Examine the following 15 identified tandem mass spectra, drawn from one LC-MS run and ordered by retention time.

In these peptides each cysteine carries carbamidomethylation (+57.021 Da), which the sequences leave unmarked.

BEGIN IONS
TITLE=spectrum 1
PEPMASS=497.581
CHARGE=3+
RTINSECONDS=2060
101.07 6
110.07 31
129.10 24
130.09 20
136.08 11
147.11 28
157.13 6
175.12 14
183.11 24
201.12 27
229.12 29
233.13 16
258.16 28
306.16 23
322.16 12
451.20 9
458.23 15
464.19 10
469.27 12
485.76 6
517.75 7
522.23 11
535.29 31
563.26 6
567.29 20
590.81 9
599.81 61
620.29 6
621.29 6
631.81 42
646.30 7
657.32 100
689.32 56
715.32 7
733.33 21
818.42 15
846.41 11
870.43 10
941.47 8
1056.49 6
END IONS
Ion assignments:
  101.07 imm. Q
  175.12 y(1)
  201.12 a(2)
  229.12 b(2)
  258.16 y(2)-CH4SO
  322.16 y(2)
  451.20 y(3)
  458.23 y(4)-CH4SO
  485.76 y(8)-CH4SO++
  517.75 y(8)++
  522.23 y(4)
  535.29 y(9)-CH4SO++
  567.29 y(9)++
  599.81 y(10)-CH4SO++
  631.81 y(10)++
  657.32 y(11)-CH4SO++
  689.32 y(11)++
  870.43 b(7)
Assignment: LDEVREQVAEM[Oxidation]R 99%
PTMs: oxidation on M11
Calculated monoisotopic mass: 1489.7195 Da
Species: Felis catus
Precursor neutral mass: 1489.721 Da

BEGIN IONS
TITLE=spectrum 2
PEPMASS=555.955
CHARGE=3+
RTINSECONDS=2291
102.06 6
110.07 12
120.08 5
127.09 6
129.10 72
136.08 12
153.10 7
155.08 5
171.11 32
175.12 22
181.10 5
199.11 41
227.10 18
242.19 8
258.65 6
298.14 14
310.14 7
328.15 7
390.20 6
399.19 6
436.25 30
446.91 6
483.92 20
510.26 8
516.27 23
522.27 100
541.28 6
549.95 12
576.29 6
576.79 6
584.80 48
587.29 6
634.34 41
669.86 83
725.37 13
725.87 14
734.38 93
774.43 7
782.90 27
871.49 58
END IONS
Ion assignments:
  102.06 imm. E
  110.07 imm. H
  171.11 a(2)
  175.12 y(1)
  181.10 b(2)-H2O
  199.11 b(2)
  227.10 PE internal
  258.65 y(4)++
  298.14 PEA internal
  310.14 b(3)-H2O
  328.15 b(3)
  399.19 b(4)
  446.91 y(11)+++
  516.27 y(8)++
  522.27 y(13)+++
  549.95 parent-H2O+++
  576.29 y(9)-NH3++
  576.79 y(9)-NH3++ iso1
  584.80 y(9)++
  634.34 y(10)++
  669.86 y(11)++
  725.37 y(12)-H2O++
  725.87 y(12)-NH3++
  734.38 y(12)++
  782.90 y(13)++
Assignment: TPEAVHCLLEQGRR 99%
PTMs: only the fixed ones
Calculated monoisotopic mass: 1664.8417 Da
Species: Felis catus
Precursor neutral mass: 1664.843 Da

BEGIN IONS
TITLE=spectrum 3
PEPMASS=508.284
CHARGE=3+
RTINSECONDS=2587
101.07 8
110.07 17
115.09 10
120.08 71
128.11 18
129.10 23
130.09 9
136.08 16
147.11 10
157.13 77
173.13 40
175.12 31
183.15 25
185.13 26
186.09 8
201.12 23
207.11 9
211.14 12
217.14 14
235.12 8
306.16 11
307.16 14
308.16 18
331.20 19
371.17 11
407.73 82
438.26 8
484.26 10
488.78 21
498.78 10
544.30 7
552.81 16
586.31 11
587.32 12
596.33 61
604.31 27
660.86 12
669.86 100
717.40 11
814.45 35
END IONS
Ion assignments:
  101.07 imm. Q
  120.08 imm. F
  157.13 a(2)
  173.13 SL-CO internal
  175.12 y(1)
  185.13 b(2)
  201.12 SL internal
  438.26 y(8)++
  488.78 y(9)++
  544.30 y(10)-NH3++
  552.81 y(10)++
  587.32 y(11)-H2O++
  596.33 y(11)++
  660.86 y(12)-H2O++
  669.86 y(12)++
  717.40 y(13)-H2O++
Assignment: ALFSQTSSAVSLRR 90%
PTMs: none
Calculated monoisotopic mass: 1521.8263 Da
Species: Felis catus
Precursor neutral mass: 1521.830 Da

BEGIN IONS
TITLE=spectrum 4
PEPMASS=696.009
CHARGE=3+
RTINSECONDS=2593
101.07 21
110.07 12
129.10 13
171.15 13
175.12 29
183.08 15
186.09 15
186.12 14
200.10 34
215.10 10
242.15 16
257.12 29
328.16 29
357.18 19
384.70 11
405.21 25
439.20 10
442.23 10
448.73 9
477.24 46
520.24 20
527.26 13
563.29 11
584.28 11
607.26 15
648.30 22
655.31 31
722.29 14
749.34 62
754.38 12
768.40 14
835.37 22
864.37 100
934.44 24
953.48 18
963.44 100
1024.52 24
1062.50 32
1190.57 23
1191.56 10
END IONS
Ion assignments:
  101.07 imm. Q
  175.12 y(1)
  183.08 b(2)-NH3
  186.09 QG internal
  200.10 b(2)
  215.10 VD internal
  242.15 IQ internal
  257.12 b(3)
  328.16 b(4)
  405.21 y(3)
  520.24 y(4)
  527.26 b(6)
  584.28 b(7)
  648.30 y(5)
  655.31 b(8)
  749.34 y(6)
  768.40 b(9)
  864.37 y(7)
  953.48 b(11)
  963.44 y(8)
  1024.52 b(12)
  1062.50 y(9)
  1190.57 y(11)
Assignment: AQGAAQGAIQGAVVDTQDTER 99%
PTMs: none
Calculated monoisotopic mass: 2085.0087 Da
Species: Felis catus
Precursor neutral mass: 2085.005 Da

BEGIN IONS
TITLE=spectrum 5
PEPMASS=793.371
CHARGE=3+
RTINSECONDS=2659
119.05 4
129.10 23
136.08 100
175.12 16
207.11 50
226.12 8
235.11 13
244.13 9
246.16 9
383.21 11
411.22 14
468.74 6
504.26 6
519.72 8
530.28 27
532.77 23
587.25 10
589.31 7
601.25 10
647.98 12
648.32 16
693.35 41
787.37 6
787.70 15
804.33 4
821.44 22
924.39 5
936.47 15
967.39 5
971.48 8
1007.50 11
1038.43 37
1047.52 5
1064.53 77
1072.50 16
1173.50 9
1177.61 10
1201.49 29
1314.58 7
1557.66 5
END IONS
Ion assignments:
  136.08 imm. Y
  175.12 y(1)
  207.11 a(2)
  235.11 b(2)
  244.13 DK internal
  246.16 y(2)
  383.21 y(3)
  411.22 y(6)++
  468.74 y(7)++
  504.26 y(8)++
  519.72 b(9)++
  530.28 y(4)
  532.77 y(9)++
  589.31 y(10)++
  601.25 b(10)++
  693.35 y(5)
  787.37 parent-H2O+++
  787.70 parent-NH3+++
  821.44 y(6)
  924.39 b(8)
  936.47 y(7)
  971.48 y(16)++
  1007.50 y(8)
  1038.43 b(9)
  1064.53 y(9)
  1072.50 y(18)++
  1173.50 a(10)
  1177.61 y(10)
  1201.49 b(10)
  1314.58 b(11)
  1557.66 b(14)
Assignment: AYSDMREANYIGADKYFHAR 99%
PTMs: none
Calculated monoisotopic mass: 2377.0910 Da
Precursor neutral mass: 2377.091 Da

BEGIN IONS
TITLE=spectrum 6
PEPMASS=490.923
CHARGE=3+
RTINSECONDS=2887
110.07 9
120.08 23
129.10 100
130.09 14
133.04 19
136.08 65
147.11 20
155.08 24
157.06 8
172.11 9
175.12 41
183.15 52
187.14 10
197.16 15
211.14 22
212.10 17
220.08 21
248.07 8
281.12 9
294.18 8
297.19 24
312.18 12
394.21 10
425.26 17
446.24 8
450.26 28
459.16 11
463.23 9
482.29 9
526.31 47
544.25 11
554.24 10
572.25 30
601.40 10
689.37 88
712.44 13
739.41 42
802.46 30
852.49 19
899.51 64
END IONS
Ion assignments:
  110.07 imm. H
  133.04 a(1)
  136.08 imm. Y
  155.08 GP internal
  175.12 y(1)
  183.15 LP-CO internal
  211.14 LP internal
  212.10 GPG internal
  220.08 a(2)
  248.07 b(2)
  312.18 y(2)
  425.26 y(3)
  450.26 y(7)++
  459.16 b(5)
  526.31 y(4)
  544.25 a(6)
  554.24 b(6)-H2O
  572.25 b(6)
  689.37 y(5)
  802.46 y(6)
  899.51 y(7)
Assignment: CSGPGLPLYTLHR 99%
PTMs: only the fixed ones
Calculated monoisotopic mass: 1469.7449 Da
Species: Felis catus
Precursor neutral mass: 1469.747 Da

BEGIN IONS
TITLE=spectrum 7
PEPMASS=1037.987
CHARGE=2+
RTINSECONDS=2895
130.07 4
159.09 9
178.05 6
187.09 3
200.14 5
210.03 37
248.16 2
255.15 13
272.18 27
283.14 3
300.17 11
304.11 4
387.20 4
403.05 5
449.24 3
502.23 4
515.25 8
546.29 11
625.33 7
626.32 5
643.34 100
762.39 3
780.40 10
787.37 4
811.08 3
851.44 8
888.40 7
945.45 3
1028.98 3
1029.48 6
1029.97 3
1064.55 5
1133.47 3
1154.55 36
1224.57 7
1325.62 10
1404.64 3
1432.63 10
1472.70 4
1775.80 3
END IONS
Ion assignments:
  159.09 imm. W
  248.16 y(2)
  272.18 a(2)
  300.17 b(2)
  304.11 SDT internal
  387.20 b(3)
  449.24 y(4)
  502.23 b(4)
  546.29 y(5)
  625.33 y(6)-H2O
  643.34 y(6)
  762.39 y(7)-H2O
  780.40 y(7)
  787.37 y(14)++
  851.44 y(8)
  888.40 y(16)++
  1028.98 parent-H2O++
  1029.48 parent-NH3++
  1064.55 y(10)
  1224.57 y(11)
  1325.62 y(12)
  1404.64 a(12)
  1432.63 b(12)
  1472.70 y(13)
  1775.80 y(16)
Assignment: WLSDTFTCNVAHPPSNTK 99%
PTMs: only the fixed ones
Calculated monoisotopic mass: 2073.9578 Da
Precursor neutral mass: 2073.959 Da

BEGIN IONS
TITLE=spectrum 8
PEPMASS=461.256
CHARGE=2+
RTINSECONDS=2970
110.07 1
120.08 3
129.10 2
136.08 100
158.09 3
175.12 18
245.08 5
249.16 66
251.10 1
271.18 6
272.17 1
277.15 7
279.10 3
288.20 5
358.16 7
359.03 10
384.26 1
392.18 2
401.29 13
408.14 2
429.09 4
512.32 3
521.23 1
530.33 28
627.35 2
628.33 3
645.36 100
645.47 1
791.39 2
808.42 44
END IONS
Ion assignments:
  136.08 imm. Y
  158.09 y(1)-NH3
  175.12 y(1)
  245.08 DE internal
  249.16 a(2)
  251.10 YD-CO internal
  271.18 y(2)-NH3
  277.15 b(2)
  279.10 YD internal
  288.20 y(2)
  358.16 DEL internal
  384.26 y(3)-NH3
  392.18 b(3)
  401.29 y(3)
  408.14 YDE internal
  512.32 y(4)-H2O
  521.23 b(4)
  530.33 y(4)
  627.35 y(5)-H2O
  628.33 y(5)-NH3
  645.36 y(5)
  791.39 y(6)-NH3
  808.42 y(6)
Assignment: LYDELLR 99%
PTMs: none
Calculated monoisotopic mass: 920.4967 Da
Species: Felis catus
Precursor neutral mass: 920.497 Da

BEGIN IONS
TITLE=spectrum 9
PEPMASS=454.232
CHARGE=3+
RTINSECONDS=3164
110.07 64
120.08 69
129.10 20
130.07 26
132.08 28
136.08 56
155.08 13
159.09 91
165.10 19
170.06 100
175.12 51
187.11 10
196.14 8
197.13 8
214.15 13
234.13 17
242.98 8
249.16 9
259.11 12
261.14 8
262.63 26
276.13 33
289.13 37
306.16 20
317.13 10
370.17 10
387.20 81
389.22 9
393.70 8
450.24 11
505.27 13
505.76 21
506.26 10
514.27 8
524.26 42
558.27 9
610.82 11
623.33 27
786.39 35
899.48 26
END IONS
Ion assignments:
  110.07 imm. H
  120.08 imm. F
  136.08 imm. Y
  159.09 imm. W
  175.12 y(1)
  262.63 y(4)++
  276.13 FQ internal
  306.16 a(2)
  370.17 y(3)-NH3
  387.20 y(3)
  389.22 FQL internal
  393.70 y(6)++
  450.24 y(7)++
  505.27 y(8)-H2O++
  514.27 y(8)++
  524.26 y(4)
  558.27 b(4)-NH3
  623.33 y(5)
  786.39 y(6)
  899.48 y(7)
Assignment: WFQLYVHPDR 99%
PTMs: none
Calculated monoisotopic mass: 1359.6724 Da
Species: Felis catus
Precursor neutral mass: 1359.674 Da

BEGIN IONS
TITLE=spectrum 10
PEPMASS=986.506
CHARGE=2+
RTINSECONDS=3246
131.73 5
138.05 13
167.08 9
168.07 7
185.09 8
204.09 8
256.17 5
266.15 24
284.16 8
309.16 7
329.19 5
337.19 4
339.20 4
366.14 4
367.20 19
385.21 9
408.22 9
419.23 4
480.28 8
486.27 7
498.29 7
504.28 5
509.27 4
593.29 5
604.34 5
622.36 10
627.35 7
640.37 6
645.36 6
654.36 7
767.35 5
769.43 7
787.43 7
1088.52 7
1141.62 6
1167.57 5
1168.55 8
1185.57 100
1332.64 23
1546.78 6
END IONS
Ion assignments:
  167.08 PS-H2O internal
  185.09 PS internal
  266.15 PSV-H2O internal
  284.16 PSV internal
  309.16 b(4)-H2O
  385.21 PSVT internal
  408.22 b(5)-H2O
  419.23 y(4)
  498.29 PSVTL internal
  509.27 b(6)-H2O
  593.29 y(11)++
  622.36 b(7)-H2O
  640.37 b(7)
  645.36 PSVTLF internal
  769.43 b(8)-H2O
  787.43 b(8)
  1088.52 y(10)
  1167.57 y(11)-H2O
  1168.55 y(11)-NH3
  1185.57 y(11)
  1332.64 y(12)
  1546.78 y(14)
Assignment: AAPSVTLFPPSNEELSANK 90%
PTMs: none
Calculated monoisotopic mass: 1970.9949 Da
Precursor neutral mass: 1970.997 Da

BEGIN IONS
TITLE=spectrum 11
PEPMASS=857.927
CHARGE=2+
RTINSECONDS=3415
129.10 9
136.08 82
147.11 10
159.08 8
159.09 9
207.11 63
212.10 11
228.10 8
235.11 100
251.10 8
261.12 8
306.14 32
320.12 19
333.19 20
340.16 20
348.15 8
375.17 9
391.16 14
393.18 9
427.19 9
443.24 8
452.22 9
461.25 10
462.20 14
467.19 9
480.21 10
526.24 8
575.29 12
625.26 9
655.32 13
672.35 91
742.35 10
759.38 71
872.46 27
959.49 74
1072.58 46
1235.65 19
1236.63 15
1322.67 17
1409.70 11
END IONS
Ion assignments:
  129.10 y(1)-H2O
  136.08 imm. Y
  147.11 y(1)
  159.08 AS internal
  159.09 imm. W
  207.11 a(2)
  212.10 PN internal
  235.11 b(2)
  251.10 SY internal
  306.14 b(3)
  333.19 y(2)
  340.16 PNQ internal
  375.17 b(4)-H2O
  393.18 b(4)
  427.19 SPNQ internal
  443.24 y(3)-H2O
  461.25 y(3)
  462.20 b(5)-H2O
  480.21 b(5)
  526.24 PNQW internal
  575.29 y(4)
  625.26 b(6)-H2O
  655.32 y(5)-NH3
  672.35 y(5)
  742.35 y(6)-NH3
  759.38 y(6)
  872.46 y(7)
  959.49 y(8)
  1072.58 y(9)
  1235.65 y(10)
  1322.67 y(11)
  1409.70 y(12)
Assignment: YAASSYLSLSPNQWK 99%
PTMs: none
Calculated monoisotopic mass: 1713.8362 Da
Precursor neutral mass: 1713.839 Da

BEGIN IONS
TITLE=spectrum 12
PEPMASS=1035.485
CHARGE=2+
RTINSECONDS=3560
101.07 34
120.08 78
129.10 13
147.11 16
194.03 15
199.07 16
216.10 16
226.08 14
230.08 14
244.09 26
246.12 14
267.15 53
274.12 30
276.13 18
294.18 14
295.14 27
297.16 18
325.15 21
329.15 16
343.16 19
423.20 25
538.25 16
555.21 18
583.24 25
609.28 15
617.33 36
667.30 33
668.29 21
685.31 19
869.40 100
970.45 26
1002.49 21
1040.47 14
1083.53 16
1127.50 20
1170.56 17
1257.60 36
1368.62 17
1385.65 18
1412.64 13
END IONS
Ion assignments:
  101.07 imm. Q
  120.08 imm. F
  129.10 y(1)-H2O
  147.11 y(1)
  216.10 a(2)
  226.08 b(2)-H2O
  230.08 DN internal
  244.09 b(2)
  294.18 y(2)
  325.15 b(3)-H2O
  329.15 NVD internal
  343.16 b(3)
  538.25 y(4)
  555.21 b(5)-NH3
  609.28 y(5)
  667.30 b(6)-H2O
  668.29 b(6)-NH3
  685.31 b(6)
  869.40 y(7)
  970.45 y(8)
  1083.53 y(9)
  1170.56 y(10)
  1257.60 y(11)
  1368.62 y(12)-NH3
  1385.65 y(12)
Assignment: ENVDNLQSSLTPYADEFK 99%
PTMs: none
Calculated monoisotopic mass: 2068.9589 Da
Species: Felis catus
Precursor neutral mass: 2068.955 Da

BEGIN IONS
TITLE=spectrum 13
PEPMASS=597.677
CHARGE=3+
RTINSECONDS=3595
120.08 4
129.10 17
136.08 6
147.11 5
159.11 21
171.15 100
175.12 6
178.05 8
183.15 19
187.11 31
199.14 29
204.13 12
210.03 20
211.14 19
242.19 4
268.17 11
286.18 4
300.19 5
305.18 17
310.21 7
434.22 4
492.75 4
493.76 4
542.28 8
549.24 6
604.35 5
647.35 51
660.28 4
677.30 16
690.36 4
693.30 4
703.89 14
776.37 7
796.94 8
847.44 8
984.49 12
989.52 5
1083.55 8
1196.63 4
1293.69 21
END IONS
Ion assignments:
  129.10 y(1)-H2O
  147.11 y(1)
  171.15 a(2)
  183.15 LP-CO internal
  187.11 y(2)-NH3
  199.14 b(2)
  204.13 y(2)
  211.14 LP internal
  268.17 b(3)-H2O
  286.18 b(3)
  300.19 SVL internal
  305.18 y(3)
  310.21 VLP internal
  492.75 y(8)++
  542.28 y(9)++
  604.35 y(5)
  647.35 y(11)++
  690.36 PIVHQD internal
  703.89 y(12)++
  796.94 y(14)++
  984.49 y(8)
  1083.55 y(9)
  1293.69 y(11)
Assignment: VVSVLPIVHQDWLTGK 99%
PTMs: none
Calculated monoisotopic mass: 1790.0091 Da
Precursor neutral mass: 1790.009 Da

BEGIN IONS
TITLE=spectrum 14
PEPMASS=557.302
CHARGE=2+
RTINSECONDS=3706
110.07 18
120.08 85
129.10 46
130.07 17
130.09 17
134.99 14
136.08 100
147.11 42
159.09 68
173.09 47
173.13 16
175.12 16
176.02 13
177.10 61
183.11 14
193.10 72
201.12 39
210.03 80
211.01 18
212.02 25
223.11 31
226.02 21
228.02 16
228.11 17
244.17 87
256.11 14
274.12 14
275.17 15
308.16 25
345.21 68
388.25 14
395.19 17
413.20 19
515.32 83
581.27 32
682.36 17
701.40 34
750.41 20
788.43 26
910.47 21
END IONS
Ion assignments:
  129.10 y(1)-H2O
  130.09 y(1)-NH3
  147.11 y(1)
  159.09 imm. W
  244.17 y(2)
  308.16 b(3)-H2O
  345.21 y(3)
  395.19 b(4)-H2O
  413.20 b(4)
  515.32 y(5)
  581.27 b(5)-H2O
  701.40 y(6)
  788.43 y(7)
Assignment: [Gln->pyro-Glu]-QTLSWAVTPK 99%
PTMs: cyclisation to pyroglutamate on the N-terminus
Calculated monoisotopic mass: 1112.5866 Da
Species: Felis catus
Precursor neutral mass: 1112.589 Da

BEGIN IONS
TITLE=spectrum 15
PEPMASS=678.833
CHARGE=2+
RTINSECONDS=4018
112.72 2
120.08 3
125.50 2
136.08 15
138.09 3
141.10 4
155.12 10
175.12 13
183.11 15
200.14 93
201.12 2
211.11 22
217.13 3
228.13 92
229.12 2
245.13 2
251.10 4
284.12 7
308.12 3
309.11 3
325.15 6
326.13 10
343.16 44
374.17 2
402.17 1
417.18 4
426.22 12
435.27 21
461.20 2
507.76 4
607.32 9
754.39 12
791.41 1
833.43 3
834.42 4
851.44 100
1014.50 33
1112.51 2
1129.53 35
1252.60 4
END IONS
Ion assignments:
  120.08 imm. F
  136.08 imm. Y
  175.12 y(1)
  200.14 a(2)
  201.12 LD-CO internal
  211.11 b(2)-NH3
  217.13 PF-CO internal
  228.13 b(2)
  229.12 LD internal
  245.13 PF internal
  325.15 b(3)-H2O
  326.13 b(3)-NH3
  343.16 b(3)
  417.18 PFGD internal
  426.22 y(7)++
  435.27 y(3)
  507.76 y(8)++
  607.32 y(5)
  754.39 y(6)
  833.43 y(7)-H2O
  834.42 y(7)-NH3
  851.44 y(7)
  1014.50 y(8)
  1112.51 y(9)-NH3
  1129.53 y(9)
Assignment: NLDYPFGDFLR 99%
PTMs: none
Calculated monoisotopic mass: 1355.6510 Da
Species: Felis catus
Precursor neutral mass: 1355.651 Da

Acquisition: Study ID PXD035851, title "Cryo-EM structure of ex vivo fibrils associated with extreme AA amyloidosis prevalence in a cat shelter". Organism of origin: Felis catus. AA amyloid fibrils were extracted post-mortem from the kidney of a domestic short hair cat that died of renal failure in a shelter with high AA amyloidosis prevalence. The fibril extract was analysed by cryo-EM for structure and by LC-MS/MS to identify the fibril protein (serum amyloid A). There is a single proteomics run and no comparison groups. Kidney amyloid fibrils extracted by collagenase digestion, Tris-EDTA homogenisation and water extraction; urea/DTT solubilised, alkylated, trypsin digested, C18 cleanup; nanoLC C18 70 min gradient, Q Exactive positive mode, top-10 HCD DDA. Experimental condition: strain: domestic short hair; material: kidney; health: AA amyloidosis with renal failure; setting: animal shelter. Proteins were subjected to digestion with trypsin. Instrument: Q Exactive (fragmentation by HCD).